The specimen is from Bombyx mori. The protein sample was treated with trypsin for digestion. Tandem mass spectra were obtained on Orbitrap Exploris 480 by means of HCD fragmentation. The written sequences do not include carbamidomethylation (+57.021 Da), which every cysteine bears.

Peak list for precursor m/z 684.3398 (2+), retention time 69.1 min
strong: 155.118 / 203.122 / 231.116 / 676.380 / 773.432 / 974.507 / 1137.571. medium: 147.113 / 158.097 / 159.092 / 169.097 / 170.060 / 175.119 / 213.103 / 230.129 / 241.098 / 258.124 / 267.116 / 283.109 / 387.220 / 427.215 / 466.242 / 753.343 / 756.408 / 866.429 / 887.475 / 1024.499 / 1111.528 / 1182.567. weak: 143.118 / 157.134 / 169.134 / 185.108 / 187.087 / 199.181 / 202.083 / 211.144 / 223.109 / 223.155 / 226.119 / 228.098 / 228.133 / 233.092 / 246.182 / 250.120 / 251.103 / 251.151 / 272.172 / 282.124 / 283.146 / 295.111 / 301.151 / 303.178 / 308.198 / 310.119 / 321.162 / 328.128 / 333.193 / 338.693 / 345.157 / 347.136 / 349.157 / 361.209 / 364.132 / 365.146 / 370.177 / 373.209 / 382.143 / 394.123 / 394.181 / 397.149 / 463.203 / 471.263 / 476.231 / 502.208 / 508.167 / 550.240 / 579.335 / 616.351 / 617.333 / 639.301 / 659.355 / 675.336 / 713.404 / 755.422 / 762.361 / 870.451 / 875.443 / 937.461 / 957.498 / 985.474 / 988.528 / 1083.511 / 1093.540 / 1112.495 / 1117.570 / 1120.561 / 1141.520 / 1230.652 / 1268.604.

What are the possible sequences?
VMYSNPPLYGAR, probability 99%

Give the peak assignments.
175.119 -> y1, 202.083 -> int SN, 203.122 -> a2, 211.144 -> int PL, 213.103 -> b2-18, 223.109 -> int YS-28, 231.116 -> b2, 233.092 -> int YS-18, 251.103 -> int YS, 267.116 -> int MY-28, 295.111 -> int MY, 303.178 -> y3, 308.198 -> int PPL, 338.693 -> y6^2+, 347.136 -> int YSN-18, 364.132 -> int MYS-18, 365.146 -> int YSN, 382.143 -> int MYS, 387.220 -> y7^2+, 394.181 -> b3, 463.203 -> b4-18, 466.242 -> y4, 471.263 -> int PPLY, 659.355 -> y6-17, 675.336 -> prec-18^2+, 676.380 -> y6, 756.408 -> y7-17, 773.432 -> y7, 870.451 -> y8-17, 887.475 -> y8, 974.507 -> y9, 1137.571 -> y10, 1268.604 -> y11

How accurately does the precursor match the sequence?
Calc. m/z 684.3425, error -3.9 ppm.

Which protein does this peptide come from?
Aspartate aminotransferase (732869, Q1HQC7), residues 315 to 326.